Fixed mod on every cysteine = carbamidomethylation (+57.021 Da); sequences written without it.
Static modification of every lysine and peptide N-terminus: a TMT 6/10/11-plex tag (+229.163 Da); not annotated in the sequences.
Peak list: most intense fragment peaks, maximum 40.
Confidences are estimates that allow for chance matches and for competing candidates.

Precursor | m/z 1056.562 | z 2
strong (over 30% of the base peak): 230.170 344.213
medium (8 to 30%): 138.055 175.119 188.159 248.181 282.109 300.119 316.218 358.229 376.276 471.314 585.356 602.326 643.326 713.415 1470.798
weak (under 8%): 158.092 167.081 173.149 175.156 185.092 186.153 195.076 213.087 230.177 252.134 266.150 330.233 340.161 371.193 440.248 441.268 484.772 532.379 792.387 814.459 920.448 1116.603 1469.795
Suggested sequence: NPSDPSVAGLETIPTATGR - 90%
Monoisotopic mass: 2111.1062 Da | Matched intensity: 50% | Bonds covered: 5 of 18 | Protein: Delta(14)-sterol reductase TM7SF2 (Tm7sf2, A6HZC6) | Location: 317-335 | Protein's organism: Rattus norvegicus | Order taken from the database: S3-D4, P5-I13, P14-G18
Fragment matches: 175.119 is y1 +R, 602.326 is y6, 1469.795 is y15, 344.213 is b1 +N, 441.268 is b2 +P, 643.326 is b4 +SD, 158.092 is y1-NH3, 316.218 is a1, 282.109 is PSD-H2O internal, 300.119 is PSD internal, 371.193 is AGLE internal, 230.170 is tag ion

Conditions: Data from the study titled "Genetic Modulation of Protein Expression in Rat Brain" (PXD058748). The analysed material came from Rattus norvegicus. The sample: material: whole brain. Protease for the digest: trypsin. Acquired on Orbitrap Fusion with HCD.